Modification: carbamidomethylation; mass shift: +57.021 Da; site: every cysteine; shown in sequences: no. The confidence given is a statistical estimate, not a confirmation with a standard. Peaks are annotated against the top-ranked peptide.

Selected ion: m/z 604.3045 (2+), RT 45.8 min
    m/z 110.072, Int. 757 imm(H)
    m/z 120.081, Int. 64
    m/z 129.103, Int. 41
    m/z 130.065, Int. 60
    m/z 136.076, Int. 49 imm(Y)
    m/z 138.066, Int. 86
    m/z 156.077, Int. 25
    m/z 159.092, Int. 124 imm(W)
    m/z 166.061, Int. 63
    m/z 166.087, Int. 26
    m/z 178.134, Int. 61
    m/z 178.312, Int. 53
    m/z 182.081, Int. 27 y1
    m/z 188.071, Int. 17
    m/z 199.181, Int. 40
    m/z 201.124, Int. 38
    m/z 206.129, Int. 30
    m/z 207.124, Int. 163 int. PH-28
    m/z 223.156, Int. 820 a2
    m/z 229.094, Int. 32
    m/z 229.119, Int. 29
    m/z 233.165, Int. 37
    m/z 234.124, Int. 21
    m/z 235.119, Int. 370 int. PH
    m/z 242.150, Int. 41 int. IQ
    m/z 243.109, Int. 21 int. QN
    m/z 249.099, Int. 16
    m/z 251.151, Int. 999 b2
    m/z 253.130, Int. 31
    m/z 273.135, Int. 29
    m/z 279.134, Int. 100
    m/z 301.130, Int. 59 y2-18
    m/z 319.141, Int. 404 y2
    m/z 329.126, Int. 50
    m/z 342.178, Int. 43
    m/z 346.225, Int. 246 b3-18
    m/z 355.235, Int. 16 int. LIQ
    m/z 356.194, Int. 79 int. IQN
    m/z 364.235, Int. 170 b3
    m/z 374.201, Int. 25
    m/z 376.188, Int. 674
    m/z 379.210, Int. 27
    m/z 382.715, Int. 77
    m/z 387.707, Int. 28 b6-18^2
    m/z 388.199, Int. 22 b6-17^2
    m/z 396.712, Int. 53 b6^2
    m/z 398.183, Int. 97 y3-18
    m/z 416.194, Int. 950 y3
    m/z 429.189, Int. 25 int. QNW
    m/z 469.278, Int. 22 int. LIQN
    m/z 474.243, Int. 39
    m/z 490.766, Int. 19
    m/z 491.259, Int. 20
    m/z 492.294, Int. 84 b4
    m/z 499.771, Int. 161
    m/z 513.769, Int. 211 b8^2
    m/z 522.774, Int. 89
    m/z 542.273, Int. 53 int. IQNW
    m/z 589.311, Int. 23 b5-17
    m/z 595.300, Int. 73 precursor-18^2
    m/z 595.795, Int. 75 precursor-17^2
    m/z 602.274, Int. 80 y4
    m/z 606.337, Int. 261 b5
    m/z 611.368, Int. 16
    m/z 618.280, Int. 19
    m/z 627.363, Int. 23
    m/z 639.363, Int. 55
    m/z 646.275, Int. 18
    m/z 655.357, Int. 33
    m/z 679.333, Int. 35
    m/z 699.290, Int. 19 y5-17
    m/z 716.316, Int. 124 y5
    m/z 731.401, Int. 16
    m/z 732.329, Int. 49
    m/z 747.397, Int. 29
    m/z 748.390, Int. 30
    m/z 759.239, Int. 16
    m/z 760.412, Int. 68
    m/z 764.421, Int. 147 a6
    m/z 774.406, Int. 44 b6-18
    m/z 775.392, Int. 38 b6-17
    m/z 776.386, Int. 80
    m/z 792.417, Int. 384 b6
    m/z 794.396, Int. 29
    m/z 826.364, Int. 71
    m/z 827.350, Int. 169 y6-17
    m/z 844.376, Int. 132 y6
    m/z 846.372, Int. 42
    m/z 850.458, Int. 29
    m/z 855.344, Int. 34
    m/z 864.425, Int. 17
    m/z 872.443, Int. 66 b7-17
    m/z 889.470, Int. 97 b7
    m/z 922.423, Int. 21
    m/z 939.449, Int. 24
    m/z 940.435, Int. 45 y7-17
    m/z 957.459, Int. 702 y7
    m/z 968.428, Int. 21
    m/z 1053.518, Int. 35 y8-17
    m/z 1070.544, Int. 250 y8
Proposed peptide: HLIQNWPHY
Probability: 99%
Mods: none; Formula: C58H78N16O13; Calculated monoisotopic mass: 1206.5934 Da; Bond coverage: 8 of 8; Species: Homo sapiens; Neutral mass: 1206.594 Da; Order not shown by the fragments: none

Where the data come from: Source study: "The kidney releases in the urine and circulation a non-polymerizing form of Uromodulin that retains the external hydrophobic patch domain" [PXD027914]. The sample was sourced from Homo sapiens. Sample details: method: Orbitrap Fusion Lumos, chymotrypsin digest, EThcD. The digesting enzyme was chymotrypsin. The data were collected using HCD fragmentation.